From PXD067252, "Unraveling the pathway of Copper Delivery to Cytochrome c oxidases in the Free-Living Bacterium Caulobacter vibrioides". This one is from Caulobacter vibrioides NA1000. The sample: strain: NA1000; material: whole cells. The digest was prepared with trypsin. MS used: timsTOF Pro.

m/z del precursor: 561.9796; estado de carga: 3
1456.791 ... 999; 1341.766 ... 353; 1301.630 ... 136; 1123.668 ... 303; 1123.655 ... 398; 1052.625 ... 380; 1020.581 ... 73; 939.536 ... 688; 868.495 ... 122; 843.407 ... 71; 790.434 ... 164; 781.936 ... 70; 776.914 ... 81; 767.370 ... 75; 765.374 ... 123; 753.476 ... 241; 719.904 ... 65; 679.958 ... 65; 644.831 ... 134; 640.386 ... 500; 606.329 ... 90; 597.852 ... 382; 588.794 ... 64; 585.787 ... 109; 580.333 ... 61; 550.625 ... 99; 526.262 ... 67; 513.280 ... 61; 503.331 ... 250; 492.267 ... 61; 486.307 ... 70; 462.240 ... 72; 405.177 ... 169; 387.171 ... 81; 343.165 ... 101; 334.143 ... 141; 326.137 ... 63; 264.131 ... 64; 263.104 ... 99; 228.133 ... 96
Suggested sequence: NLDFAAIADIHSIKR 99%
Formula: C75H122N22O22
Calculated mass: 1682.9104 Da
Error: +3.9 ppm
Share of listed intensity explained: 70%
Protein match: Bifunctional glutamine synthetase adenylyltransferase/adenylyl-removing enzyme (glnE, Q9A4S7)
Position in protein: 326-340
Species: Caulobacter vibrioides
Precursor neutral mass: 1682.917 Da
Order not fixed by the main ion series: N1-L2, S12-R15
Peak identities:
- 228.13: b2
- 263.10: internal DF
- 326.14: b3-NH3
- 343.17: b3
- 405.18: internal DFAA
- 486.31: y4-NH3
- 503.33: y4
- 597.85: y11^2+
- 640.39: y5
- 719.90: y13-H2O^2+
- 753.48: y6
- 776.91: y14-NH3^2+
- 868.50: y7
- 939.54: y8
- 1052.63: y9
- 1123.66: y10
- 1341.77: y12
- 1456.79: y13